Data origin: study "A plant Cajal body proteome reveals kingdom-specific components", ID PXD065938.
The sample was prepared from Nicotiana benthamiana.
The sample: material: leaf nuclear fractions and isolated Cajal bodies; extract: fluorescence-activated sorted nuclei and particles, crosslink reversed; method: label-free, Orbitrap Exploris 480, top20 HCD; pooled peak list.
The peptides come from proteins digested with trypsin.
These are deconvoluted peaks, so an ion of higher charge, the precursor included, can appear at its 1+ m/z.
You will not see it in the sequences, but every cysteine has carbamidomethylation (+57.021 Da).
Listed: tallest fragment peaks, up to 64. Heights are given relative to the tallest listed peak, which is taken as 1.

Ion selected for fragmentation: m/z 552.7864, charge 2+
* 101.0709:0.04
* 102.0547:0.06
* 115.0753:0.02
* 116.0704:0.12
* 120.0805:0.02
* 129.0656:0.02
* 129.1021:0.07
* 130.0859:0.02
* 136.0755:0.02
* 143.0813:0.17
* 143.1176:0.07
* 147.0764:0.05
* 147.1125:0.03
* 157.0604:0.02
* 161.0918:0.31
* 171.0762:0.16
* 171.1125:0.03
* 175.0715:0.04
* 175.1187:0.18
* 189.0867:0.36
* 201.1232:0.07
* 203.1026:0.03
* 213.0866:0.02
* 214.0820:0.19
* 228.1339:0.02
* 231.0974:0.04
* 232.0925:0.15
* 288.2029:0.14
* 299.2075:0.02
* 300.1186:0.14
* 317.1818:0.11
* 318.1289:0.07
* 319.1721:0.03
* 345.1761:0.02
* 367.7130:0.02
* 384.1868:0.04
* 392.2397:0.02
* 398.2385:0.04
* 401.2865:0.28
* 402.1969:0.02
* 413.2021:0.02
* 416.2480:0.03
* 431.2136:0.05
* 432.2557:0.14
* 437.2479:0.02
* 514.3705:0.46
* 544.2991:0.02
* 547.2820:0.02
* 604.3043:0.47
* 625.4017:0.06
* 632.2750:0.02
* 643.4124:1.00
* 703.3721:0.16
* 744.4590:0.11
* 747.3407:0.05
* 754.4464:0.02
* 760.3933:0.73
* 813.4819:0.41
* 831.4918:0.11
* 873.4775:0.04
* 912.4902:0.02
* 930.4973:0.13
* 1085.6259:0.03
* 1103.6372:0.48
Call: SSGLGVGDLGSR - secure
Formula: C44H77N15O18 | Monoisotopic mass: 1103.5571 Da | Intensity explained: 33% | Measured neutral mass: 1103.558 Da | Residues the ladder does not order: G10-S11
Interpreted peaks: y1+ = 175.1187; y3+ = 319.1721; y4+ = 432.2557; y5+ = 547.2820; y6+ = 604.3043; y7+ = 703.3721; y8+ = 760.3933; y9+ = 873.4775; y10+ = 930.4973; b2+ = 175.0715; b3+ = 232.0925; b4+ = 345.1761; b5+ = 402.1969; y10-H2O+ = 912.4902; b2-H2O+ = 157.0604; b3-H2O+ = 214.0820; b5-H2O+ = 384.1868; a2+ = 147.0764; a4+ = 317.1818; internal GLG = 228.1339